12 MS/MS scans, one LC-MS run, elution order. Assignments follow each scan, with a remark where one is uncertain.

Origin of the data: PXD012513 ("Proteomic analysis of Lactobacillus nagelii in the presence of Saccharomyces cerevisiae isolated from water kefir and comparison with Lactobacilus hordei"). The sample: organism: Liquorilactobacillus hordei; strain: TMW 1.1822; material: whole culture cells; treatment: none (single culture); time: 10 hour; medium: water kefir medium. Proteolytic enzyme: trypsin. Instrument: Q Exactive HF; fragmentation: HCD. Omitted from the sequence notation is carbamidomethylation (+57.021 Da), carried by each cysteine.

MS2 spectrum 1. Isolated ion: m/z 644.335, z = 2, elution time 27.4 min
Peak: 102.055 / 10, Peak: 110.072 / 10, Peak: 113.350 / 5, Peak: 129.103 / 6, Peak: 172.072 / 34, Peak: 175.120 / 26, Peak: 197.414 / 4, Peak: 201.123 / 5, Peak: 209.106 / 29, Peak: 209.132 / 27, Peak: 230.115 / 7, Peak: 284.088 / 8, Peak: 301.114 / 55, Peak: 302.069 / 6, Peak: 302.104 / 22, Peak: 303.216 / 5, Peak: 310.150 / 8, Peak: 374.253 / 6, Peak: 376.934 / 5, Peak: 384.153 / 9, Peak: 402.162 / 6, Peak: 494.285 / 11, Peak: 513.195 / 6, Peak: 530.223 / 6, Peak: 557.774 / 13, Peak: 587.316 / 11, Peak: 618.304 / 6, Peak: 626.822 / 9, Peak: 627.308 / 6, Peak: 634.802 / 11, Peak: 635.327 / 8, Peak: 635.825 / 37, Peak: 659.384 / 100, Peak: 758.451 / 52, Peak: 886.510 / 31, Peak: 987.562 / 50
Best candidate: NGETQVGEVAKR (high, 99%)
Matched intensity: 73%
What each peak is: 102.055 (immonium E), 172.072 (b2), 175.120 (y1), 230.115 (internal TQ), 284.088 (b3-NH3), 301.114 (b3), 303.216 (y2), 374.253 (y3), 384.153 (b4-H2O), 402.162 (b4), 494.285 (y9 2+), 513.195 (b5-NH3), 530.223 (b5), 587.316 (y11 2+), 635.327 (precursor-H2O 2+), 635.825 (precursor-NH3 2+), 659.384 (y6), 758.451 (y7), 886.510 (y8), 987.562 (y9)

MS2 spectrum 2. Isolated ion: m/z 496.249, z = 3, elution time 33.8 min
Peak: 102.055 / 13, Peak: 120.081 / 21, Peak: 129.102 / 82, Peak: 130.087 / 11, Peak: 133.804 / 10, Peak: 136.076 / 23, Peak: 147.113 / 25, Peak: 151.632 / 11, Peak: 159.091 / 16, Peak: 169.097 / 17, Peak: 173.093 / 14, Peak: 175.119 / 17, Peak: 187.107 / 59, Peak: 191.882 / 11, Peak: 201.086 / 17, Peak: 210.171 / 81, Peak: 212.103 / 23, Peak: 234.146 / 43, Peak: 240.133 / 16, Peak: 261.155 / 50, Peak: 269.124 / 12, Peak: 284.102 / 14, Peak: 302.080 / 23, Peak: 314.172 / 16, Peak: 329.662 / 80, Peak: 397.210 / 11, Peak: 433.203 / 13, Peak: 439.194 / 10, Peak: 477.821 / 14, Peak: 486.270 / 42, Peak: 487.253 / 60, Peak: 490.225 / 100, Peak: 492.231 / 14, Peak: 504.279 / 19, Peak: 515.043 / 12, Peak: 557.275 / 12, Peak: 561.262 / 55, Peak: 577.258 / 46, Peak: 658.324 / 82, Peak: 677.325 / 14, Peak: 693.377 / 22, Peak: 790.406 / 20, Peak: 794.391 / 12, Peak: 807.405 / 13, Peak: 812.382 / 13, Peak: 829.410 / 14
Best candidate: EKFVPNGGPAGGDGGK (fairly high, 90%)
Matched intensity: 63%
What each peak is: 102.055 (a1), 120.081 (immonium F), 129.102 (y1-H2O), 130.087 (y1-NH3), 147.113 (y1), 169.097 (internal PA), 187.107 (y2-NH3), 212.103 (internal PN), 240.133 (b2-H2O), 261.155 (y3), 269.124 (internal PNG), 329.662 (y8 2+), 433.203 (y5), 486.270 (b4-H2O), 487.253 (b4-NH3), 490.225 (y6), 492.231 (y12 2+), 504.279 (b4), 561.262 (y7), 658.324 (y8), 812.382 (b8-NH3), 829.410 (b8)

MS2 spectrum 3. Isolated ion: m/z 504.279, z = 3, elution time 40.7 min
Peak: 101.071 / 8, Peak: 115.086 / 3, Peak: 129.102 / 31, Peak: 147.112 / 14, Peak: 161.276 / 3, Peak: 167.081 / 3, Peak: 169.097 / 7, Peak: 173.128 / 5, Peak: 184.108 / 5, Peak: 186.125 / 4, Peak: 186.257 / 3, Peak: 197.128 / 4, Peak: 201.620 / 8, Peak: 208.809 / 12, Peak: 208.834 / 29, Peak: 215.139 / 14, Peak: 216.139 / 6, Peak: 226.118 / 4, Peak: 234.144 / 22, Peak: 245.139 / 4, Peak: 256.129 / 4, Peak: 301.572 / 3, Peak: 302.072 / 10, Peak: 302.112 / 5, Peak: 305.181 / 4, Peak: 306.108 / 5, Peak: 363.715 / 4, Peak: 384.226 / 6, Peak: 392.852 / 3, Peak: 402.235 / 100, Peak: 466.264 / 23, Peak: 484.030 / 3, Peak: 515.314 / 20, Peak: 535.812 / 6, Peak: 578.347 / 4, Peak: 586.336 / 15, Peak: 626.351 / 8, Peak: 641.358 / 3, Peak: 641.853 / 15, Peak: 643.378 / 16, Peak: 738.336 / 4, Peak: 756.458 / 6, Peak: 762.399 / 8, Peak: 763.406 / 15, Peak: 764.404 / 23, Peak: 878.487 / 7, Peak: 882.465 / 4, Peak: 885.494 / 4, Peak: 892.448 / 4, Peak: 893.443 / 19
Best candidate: NPQTGKEIQIPASK (high, 99%)
Matched intensity: 62%
What each peak is: 101.071 (immonium Q), 129.102 (y1-H2O), 147.112 (y1), 169.097 (internal PA), 184.108 (a2), 186.125 (internal GK), 201.620 (y4 2+), 226.118 (internal PQ), 234.144 (y2), 256.129 (internal PAS), 305.181 (y3), 384.226 (y4-H2O), 402.235 (y4), 466.264 (y13 3+), 515.314 (y5), 535.812 (y10 2+), 586.336 (y11 2+), 626.351 (y6-NH3), 641.358 (y12-H2O 2+), 641.853 (y12-NH3 2+), 643.378 (y6), 738.336 (b7-NH3), 756.458 (y7), 885.494 (y8)

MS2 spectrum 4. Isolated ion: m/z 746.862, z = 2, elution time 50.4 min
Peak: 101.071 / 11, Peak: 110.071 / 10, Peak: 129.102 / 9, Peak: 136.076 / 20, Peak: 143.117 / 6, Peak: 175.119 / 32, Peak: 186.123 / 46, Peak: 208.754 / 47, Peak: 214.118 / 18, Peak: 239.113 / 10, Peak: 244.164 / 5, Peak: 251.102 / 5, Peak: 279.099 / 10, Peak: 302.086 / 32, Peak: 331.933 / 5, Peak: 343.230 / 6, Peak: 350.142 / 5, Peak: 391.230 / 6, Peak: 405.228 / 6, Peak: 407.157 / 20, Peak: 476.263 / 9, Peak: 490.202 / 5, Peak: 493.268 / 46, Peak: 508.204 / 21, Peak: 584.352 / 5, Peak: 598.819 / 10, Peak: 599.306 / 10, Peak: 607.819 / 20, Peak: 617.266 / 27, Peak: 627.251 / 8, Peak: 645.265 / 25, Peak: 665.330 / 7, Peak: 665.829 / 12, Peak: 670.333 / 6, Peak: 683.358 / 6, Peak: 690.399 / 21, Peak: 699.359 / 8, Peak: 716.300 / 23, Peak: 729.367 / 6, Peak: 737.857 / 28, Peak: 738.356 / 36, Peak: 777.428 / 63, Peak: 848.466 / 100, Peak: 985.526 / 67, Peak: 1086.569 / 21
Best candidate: YDQTHASTLAVMR (high, 99%)
Matched intensity: 76%
What each peak is: 101.071 (immonium Q), 110.071 (immonium H), 136.076 (immonium Y), 175.119 (y1), 239.113 (internal TH), 251.102 (a2), 279.099 (b2), 350.142 (b6-NH3 2+), 405.228 (y3), 407.157 (b3), 476.263 (y4), 493.268 (y9 2+), 508.204 (b4), 598.819 (y11-H2O 2+), 599.306 (y11-NH3 2+), 607.819 (y11 2+), 617.266 (a5), 627.251 (b5-H2O), 645.265 (b5), 665.330 (y12 2+), 665.829 (y12 2+ iso1), 690.399 (y6), 716.300 (b6), 737.857 (precursor-H2O 2+), 738.356 (precursor-NH3 2+), 777.428 (y7), 848.466 (y8), 985.526 (y9), 1086.569 (y10)

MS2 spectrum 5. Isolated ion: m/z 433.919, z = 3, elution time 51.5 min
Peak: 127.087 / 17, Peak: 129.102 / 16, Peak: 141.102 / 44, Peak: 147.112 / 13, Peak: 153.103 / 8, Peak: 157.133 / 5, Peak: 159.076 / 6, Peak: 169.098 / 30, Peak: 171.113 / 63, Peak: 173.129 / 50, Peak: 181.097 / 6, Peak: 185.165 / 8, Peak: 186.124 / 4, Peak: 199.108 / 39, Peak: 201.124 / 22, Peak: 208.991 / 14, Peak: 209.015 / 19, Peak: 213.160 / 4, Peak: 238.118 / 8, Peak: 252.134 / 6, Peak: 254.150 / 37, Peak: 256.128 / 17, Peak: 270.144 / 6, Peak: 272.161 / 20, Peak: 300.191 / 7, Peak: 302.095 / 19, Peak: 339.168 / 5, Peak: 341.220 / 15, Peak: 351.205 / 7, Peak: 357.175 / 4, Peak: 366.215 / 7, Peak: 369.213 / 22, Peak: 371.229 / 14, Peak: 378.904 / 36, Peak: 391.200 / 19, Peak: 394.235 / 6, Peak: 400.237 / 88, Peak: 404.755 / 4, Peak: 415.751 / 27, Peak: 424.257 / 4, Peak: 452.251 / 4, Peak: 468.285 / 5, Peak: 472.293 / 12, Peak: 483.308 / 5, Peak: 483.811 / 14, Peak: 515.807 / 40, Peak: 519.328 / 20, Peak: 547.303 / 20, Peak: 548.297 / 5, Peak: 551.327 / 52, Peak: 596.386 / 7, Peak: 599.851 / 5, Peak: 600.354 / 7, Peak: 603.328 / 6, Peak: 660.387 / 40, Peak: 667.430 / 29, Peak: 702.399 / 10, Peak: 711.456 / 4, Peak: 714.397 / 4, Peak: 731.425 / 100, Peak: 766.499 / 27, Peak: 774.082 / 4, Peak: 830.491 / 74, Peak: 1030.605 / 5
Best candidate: TPASIVAIRPM[Oxidation]K (high, 99%)
Matched intensity: 80%
What each peak is: 129.102 (y1-H2O), 141.102 (internal PA-CO), 147.112 (y1), 159.076 (internal AS), 169.098 (internal PA), 171.113 (a2), 173.129 (internal SI-CO), 181.097 (b2-H2O), 185.165 (internal IV-CO), 199.108 (b2), 201.124 (internal SI), 213.160 (internal IV), 238.118 (internal PAS-H2O), 252.134 (b3-H2O), 254.150 (internal ASI-H2O), 256.128 (internal PAS), 270.144 (b3), 272.161 (internal ASI), 300.191 (internal SIV), 339.168 (b4-H2O), 357.175 (b4), 366.215 (y6 2+), 369.213 (internal PASI), 371.229 (internal ASIV), 391.200 (y3), 400.237 (y11 3+), 415.751 (y7 2+), 452.251 (b5-H2O), 468.285 (internal PASIV), 472.293 (y8 2+), 483.811 (y9-CH4SO 2+), 515.807 (y9 2+), 519.328 (y10-CH4SO 2+), 547.303 (y4), 551.327 (y10 2+), 596.386 (y5-CH4SO), 599.851 (y11 2+), 600.354 (y11 2+ iso1), 660.387 (y5), 714.397 (y6-NH3), 731.425 (y6), 830.491 (y7), 1030.605 (y9)

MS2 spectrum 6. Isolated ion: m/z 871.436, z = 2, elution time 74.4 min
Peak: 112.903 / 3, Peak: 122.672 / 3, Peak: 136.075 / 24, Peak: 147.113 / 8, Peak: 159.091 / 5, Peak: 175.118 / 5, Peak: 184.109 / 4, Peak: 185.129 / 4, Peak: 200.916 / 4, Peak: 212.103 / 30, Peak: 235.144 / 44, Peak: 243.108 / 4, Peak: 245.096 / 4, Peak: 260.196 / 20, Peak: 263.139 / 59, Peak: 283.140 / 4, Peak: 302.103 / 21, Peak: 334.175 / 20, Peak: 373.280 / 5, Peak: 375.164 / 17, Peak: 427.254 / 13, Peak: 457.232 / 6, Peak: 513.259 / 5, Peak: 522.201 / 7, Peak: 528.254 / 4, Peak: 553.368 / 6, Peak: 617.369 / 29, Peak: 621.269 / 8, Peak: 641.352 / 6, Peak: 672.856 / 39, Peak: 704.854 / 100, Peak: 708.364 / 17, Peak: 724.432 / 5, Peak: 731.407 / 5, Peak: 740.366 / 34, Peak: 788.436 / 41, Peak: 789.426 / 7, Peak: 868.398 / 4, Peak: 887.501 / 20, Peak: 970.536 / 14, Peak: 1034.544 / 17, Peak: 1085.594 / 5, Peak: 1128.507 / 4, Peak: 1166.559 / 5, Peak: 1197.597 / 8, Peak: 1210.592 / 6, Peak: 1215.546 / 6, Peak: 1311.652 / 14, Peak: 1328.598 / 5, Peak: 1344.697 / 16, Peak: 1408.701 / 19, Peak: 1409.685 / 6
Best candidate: VYAPNYM[Oxidation]VGNPM[Oxidation]ILK (high, 99%)
Matched intensity: 81%
What each peak is: 136.075 (immonium Y), 147.113 (y1), 184.109 (internal PN-CO), 212.103 (internal PN), 235.144 (a2), 245.096 (internal PM[Oxidation]), 260.196 (y2), 263.139 (b2), 283.140 (internal APN), 334.175 (b3), 373.280 (y3), 375.164 (internal PNY), 522.201 (internal PNYM[Oxidation]), 553.368 (y5-CH4SO), 617.369 (y5), 621.269 (internal PNYM[Oxidation]V), 672.856 (y12-CH4SO 2+), 704.854 (y12 2+), 724.432 (y7-CH4SO), 731.407 (y6), 740.366 (y13 2+), 788.436 (y7), 887.501 (y8), 970.536 (y9-CH4SO), 1034.544 (y9), 1197.597 (y10), 1311.652 (y11), 1344.697 (y12-CH4SO), 1408.701 (y12)

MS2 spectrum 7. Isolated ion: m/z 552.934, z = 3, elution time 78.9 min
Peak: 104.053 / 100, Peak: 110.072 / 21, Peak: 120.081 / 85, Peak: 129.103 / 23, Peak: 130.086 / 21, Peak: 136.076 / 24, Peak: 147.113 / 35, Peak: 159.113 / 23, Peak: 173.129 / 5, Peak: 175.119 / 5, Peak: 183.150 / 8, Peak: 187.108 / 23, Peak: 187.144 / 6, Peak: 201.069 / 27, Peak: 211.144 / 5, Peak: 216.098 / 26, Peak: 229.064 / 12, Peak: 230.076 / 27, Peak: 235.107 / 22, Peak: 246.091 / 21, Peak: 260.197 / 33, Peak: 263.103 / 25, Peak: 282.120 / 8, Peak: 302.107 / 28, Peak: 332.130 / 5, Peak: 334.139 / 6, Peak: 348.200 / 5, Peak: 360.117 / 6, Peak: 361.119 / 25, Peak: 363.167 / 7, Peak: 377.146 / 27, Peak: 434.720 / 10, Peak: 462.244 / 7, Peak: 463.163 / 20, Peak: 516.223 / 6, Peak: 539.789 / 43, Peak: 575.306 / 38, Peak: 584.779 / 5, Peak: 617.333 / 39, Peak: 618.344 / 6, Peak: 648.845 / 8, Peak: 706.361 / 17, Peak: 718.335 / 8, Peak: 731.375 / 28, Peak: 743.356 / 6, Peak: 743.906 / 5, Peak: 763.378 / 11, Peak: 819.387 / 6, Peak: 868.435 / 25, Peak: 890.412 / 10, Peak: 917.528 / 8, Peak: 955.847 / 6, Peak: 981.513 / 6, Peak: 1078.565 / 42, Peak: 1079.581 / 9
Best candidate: MNDFAPLHNPMEIK (high, 99%)
Matched intensity: 73%
What each peak is: 104.053 (immonium M), 110.072 (immonium H), 120.081 (immonium F), 129.103 (y1-H2O), 130.086 (y1-NH3), 147.113 (y1), 183.150 (internal PL-CO), 211.144 (internal PL), 229.064 (b2-NH3), 230.076 (internal ND), 235.107 (internal DF-CO), 246.091 (b2), 260.197 (y2), 263.103 (internal DF), 334.139 (internal DFA), 348.200 (internal PLH), 361.119 (b3), 377.146 (internal NDF), 434.720 (y7 2+), 462.244 (internal PLHN), 539.789 (y9 2+), 575.306 (y10 2+), 617.333 (y5), 648.845 (y11 2+), 706.361 (y12 2+), 731.375 (y6), 763.378 (y13 2+), 868.435 (y7), 981.513 (y8), 1078.565 (y9)

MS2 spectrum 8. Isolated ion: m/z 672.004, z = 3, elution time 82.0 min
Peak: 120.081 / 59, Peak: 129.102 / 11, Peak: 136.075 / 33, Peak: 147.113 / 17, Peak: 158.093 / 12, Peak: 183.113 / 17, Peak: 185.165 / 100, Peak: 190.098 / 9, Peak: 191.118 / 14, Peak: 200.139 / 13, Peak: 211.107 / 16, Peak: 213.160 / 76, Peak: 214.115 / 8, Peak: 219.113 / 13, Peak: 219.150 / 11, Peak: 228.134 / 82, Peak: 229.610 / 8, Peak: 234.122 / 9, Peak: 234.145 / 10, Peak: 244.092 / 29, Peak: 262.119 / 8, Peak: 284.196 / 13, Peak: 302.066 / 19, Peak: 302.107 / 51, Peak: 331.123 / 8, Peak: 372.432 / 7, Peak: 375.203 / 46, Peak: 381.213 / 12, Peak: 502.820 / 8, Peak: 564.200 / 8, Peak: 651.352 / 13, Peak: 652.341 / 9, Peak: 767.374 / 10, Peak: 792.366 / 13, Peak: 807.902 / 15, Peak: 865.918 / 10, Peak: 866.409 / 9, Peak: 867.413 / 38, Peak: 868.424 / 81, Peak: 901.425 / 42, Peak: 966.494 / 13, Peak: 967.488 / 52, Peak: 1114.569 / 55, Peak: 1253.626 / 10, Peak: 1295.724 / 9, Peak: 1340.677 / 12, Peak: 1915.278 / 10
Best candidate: VLAFDQSDIDTYKELEK (fairly high, 90%)
Matched intensity: 35%
What each peak is: 120.081 (immonium F), 129.102 (y1-H2O), 136.075 (immonium Y), 147.113 (y1), 185.165 (a2), 213.160 (b2), 284.196 (b3), 331.123 (internal DQS), 792.366 (y13 2+), 865.918 (y14 2+), 901.425 (y15 2+), 1253.626 (y10)

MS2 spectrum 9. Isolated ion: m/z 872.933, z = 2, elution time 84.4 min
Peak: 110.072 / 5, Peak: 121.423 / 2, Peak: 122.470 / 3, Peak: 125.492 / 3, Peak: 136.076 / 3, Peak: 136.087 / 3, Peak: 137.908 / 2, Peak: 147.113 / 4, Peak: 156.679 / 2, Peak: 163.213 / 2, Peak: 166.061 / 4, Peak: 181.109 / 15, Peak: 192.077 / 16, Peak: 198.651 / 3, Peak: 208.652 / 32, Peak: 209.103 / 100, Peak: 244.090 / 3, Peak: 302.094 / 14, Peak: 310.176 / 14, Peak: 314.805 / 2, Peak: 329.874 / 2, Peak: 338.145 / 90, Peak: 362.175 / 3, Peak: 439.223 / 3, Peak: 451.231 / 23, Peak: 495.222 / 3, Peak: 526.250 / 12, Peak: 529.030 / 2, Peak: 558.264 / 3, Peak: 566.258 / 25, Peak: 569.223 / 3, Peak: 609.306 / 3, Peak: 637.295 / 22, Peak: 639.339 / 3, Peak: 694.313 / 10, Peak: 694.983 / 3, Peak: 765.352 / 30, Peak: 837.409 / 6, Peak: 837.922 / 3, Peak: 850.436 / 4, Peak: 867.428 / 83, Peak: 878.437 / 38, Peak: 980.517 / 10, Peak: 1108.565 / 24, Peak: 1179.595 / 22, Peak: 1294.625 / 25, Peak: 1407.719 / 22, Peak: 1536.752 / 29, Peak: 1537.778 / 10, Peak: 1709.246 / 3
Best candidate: AHELDAGAIPMLSEYK (high, 99%)
Matched intensity: 83%
What each peak is: 110.072 (immonium H), 136.076 (immonium Y), 147.113 (y1), 181.109 (a2), 209.103 (b2), 310.176 (y2), 338.145 (b3), 439.223 (y3), 451.231 (b4), 495.222 (internal HELD), 526.250 (y4), 566.258 (b5), 637.295 (b6), 639.339 (y5), 694.313 (b7), 765.352 (b8), 837.409 (y15 2+), 850.436 (a9), 867.428 (y7), 878.437 (b9), 980.517 (y8), 1108.565 (y10), 1179.595 (y11), 1294.625 (y12), 1407.719 (y13), 1536.752 (y14)

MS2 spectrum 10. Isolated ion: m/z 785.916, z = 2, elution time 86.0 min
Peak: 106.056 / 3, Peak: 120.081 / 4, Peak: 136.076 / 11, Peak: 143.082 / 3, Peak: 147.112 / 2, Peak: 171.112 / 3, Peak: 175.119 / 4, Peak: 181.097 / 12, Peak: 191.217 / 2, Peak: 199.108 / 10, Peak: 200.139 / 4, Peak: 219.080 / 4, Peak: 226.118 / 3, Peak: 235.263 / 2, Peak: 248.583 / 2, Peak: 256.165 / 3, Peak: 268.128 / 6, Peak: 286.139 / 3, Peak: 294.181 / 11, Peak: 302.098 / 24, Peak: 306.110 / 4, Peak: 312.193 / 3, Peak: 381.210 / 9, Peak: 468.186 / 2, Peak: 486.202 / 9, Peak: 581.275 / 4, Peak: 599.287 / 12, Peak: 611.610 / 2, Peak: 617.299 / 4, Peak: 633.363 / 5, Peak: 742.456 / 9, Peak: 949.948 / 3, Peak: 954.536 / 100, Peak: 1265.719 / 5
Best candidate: SMSPTIPDGANVLIR (fairly high, 90%)
Matched intensity: 71%
What each peak is: 171.112 (internal PT-CO), 175.119 (y1), 181.097 (internal PT-H2O), 199.108 (internal PT), 219.080 (b2), 268.128 (internal SPT-H2O), 286.139 (internal SPT), 294.181 (internal PTI-H2O), 306.110 (b3), 312.193 (internal PTI), 486.202 (b5-H2O), 599.287 (b6-H2O), 617.299 (b6), 633.363 (y12 2+), 742.456 (y7), 954.536 (y9), 1265.719 (y12)

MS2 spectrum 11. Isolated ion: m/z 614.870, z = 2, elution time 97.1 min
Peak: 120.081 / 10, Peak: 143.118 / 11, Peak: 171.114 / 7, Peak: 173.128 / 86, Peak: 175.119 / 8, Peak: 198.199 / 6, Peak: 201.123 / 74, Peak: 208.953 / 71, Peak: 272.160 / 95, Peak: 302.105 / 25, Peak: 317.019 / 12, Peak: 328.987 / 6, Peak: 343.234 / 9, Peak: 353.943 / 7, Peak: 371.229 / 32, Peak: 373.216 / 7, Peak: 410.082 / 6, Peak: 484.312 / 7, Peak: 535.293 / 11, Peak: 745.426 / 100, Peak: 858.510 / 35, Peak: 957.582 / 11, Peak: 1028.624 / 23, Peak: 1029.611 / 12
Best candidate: SLAVLPIGTVMK (fairly high, 90%)
Matched intensity: 76%
What each peak is: 143.118 (internal AV-CO), 171.114 (internal AV), 173.128 (a2), 201.123 (b2), 272.160 (b3), 343.234 (a4), 371.229 (b4), 373.216 (y7 2+), 484.312 (b5), 535.293 (y5), 745.426 (y7), 858.510 (y8), 957.582 (y9), 1028.624 (y10)

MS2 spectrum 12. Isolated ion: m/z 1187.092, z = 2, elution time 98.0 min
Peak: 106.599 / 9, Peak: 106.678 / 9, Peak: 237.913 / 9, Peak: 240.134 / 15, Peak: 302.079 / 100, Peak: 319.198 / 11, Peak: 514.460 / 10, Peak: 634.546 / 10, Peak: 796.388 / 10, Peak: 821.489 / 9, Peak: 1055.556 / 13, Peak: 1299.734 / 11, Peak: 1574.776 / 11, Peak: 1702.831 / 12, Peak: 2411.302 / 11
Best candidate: GTVINSVGAGDSM[Oxidation]IGGFVGTFAATK (low, 60%) or something else (low, 40%)
What each peak is: 240.134 (b3-H2O), 319.198 (y3), 1055.556 (y11), 1574.776 (y16), 1702.831 (y18)